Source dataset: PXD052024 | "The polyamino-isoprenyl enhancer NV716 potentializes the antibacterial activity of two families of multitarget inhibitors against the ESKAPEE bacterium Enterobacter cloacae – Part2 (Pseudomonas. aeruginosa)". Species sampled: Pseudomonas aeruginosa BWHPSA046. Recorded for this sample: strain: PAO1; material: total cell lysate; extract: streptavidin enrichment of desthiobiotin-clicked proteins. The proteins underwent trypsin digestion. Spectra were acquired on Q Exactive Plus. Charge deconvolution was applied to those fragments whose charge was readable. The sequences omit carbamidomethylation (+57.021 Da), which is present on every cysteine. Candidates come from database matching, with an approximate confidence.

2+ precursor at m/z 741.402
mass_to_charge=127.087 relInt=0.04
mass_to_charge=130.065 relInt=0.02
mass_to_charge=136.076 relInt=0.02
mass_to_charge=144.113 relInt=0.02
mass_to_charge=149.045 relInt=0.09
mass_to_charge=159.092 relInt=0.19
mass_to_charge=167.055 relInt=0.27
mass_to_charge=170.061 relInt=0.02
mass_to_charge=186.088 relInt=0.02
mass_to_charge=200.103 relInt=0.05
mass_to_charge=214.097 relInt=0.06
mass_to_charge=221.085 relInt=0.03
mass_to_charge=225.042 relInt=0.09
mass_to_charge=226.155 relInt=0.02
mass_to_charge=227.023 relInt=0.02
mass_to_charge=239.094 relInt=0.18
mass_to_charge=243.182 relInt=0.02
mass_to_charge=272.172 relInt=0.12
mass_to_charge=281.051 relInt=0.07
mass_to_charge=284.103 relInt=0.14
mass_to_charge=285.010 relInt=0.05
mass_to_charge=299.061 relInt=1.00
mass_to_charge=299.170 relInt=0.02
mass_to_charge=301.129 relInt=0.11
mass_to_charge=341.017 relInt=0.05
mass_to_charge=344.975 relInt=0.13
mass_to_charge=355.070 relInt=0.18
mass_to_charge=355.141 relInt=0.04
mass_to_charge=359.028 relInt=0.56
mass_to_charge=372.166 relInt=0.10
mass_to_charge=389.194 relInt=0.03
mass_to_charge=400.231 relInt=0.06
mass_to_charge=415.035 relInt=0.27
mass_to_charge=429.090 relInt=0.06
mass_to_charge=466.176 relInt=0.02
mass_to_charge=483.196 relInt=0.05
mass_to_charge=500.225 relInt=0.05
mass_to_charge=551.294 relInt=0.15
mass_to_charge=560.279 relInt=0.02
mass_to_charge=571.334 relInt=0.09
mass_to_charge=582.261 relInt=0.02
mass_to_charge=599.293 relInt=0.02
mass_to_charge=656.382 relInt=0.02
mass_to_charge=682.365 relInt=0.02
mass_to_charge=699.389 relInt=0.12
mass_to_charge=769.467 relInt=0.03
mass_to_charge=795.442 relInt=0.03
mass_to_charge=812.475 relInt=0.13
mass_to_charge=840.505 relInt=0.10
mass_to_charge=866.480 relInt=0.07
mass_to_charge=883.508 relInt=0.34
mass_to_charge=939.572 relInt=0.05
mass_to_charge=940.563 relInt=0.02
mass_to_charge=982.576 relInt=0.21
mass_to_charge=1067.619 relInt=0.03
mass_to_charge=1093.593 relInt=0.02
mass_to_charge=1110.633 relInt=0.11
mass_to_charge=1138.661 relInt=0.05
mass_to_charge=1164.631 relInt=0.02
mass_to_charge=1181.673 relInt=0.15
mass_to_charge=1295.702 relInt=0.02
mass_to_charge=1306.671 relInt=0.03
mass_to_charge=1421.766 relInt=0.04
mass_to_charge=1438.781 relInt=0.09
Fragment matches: 159.09 = immonium W | 272.17 = y2 | 284.10 = b2-NH3 | 299.17 = internal AQV | 301.13 = b2 | 355.14 = b3-NH3 | 372.17 = b3 | 400.23 = y3 | 483.20 = b4-NH3 | 500.23 = b4 | 571.33 = y4 | 582.26 = b5-NH3 | 599.29 = b5 | 682.37 = y5-NH3 | 699.39 = y5 | 795.44 = y6-NH3 | 812.48 = y6 | 866.48 = y7-NH3 | 883.51 = y7 | 982.58 = y8 | 1110.63 = y9 | 1181.67 = y10
Best hit: WNAQVALQK(carb)QPR
Reliability: high, 90%
Also possible: none
PTMs: carbamylation on K9; Formula: C65H104N22O18; Monoisotopic mass: 1480.7899 Da; Intensity explained: 35%; Protein match: Small ribosomal subunit protein uS14 (rpsN, Q9HWE8); Residues: 42-53; Taxon: Pseudomonas aeruginosa